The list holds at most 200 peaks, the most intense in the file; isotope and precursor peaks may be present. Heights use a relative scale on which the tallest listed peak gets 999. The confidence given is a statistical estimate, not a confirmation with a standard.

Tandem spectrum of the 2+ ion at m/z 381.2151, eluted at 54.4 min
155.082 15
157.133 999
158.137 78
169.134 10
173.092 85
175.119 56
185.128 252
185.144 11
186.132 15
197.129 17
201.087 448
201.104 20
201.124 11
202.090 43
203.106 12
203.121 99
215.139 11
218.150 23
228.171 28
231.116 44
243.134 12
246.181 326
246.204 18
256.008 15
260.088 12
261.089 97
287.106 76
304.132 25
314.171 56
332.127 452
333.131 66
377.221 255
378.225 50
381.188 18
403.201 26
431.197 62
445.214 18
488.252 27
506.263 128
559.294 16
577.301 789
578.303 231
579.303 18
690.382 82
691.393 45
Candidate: ALAEMVK
Estimated confidence: 99%
Modified residues: none
Chemical formula: C33H60N8O10S
Calculated mass: 760.4153 Da
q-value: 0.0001
Protein: Isoleucine--tRNA ligase (ileS, Q9HVM4)
Position in protein: 165-171
Species: Pseudomonas aeruginosa
Order not shown by the fragments: V6-K7
Assigned peaks:
157.133  a2
577.301  y5
332.127  int. AEM
201.087  int. AE
246.181  y2
377.221  y3
185.128  b2
578.303  y5 isotope
506.263  y4
203.121  int. MV-CO
261.089  int. EM
173.092  int. AE-CO
690.382  y6
158.137  a2 isotope
333.131  int. AEM isotope
431.197  int. AEMV
314.171  int. LAE
378.225  y3 isotope
231.116  int. MV
202.090  int. AE isotope
228.171  a3
488.252  y4-H2O
445.214  int. LAEM
579.303  y5 2nd isotope
559.294  y5-H2O
186.132  b2 isotope

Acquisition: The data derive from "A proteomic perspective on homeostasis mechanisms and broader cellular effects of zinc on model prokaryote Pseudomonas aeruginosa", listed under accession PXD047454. The sample derives from Pseudomonas aeruginosa PAO1. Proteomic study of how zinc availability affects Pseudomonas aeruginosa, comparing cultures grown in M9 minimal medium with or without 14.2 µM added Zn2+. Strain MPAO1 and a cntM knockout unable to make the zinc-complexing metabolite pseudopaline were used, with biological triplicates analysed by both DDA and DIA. The sample: material: cells; medium: M9 minimal medium; time: 16 h (mid-log phase). Digestion: trypsin. Instrument | Q Exactive.